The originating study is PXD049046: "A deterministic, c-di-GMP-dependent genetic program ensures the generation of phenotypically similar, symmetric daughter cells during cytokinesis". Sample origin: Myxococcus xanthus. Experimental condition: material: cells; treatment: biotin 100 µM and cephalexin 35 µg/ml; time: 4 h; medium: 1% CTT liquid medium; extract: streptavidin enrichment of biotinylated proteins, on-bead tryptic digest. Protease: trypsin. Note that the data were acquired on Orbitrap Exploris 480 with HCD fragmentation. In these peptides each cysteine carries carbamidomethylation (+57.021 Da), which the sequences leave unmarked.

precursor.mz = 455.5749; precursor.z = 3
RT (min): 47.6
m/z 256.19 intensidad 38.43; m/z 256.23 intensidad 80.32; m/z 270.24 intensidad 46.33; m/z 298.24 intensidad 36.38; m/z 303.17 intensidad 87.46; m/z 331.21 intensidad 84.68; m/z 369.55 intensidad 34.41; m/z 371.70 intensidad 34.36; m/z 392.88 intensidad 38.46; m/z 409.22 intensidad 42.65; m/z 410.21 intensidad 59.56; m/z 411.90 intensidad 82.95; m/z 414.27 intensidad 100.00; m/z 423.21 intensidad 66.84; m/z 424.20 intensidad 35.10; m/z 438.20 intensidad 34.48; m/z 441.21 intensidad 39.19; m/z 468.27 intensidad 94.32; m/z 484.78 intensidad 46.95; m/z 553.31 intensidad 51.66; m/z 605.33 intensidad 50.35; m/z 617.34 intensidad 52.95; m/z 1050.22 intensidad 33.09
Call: MGAHLLHHHGVR (prob. 0.99)
Formula: C59H93N23O13S
Error: -1.1 ppm
Bond coverage: 7 of 11
Source protein: 1,4-alpha-glucan branching enzyme GlgB (glgB, Q1D654)
Precursor neutral mass: 1363.703 Da
Order taken from the database: G2-A3, G10-R12
Annotation: 303.17 = y5++, 331.21 = y3, 371.70 = y6++, 411.90 = y11+++, 468.27 = y4, 484.78 = y8++, 553.31 = y9++, 605.33 = y5, 617.34 = y11++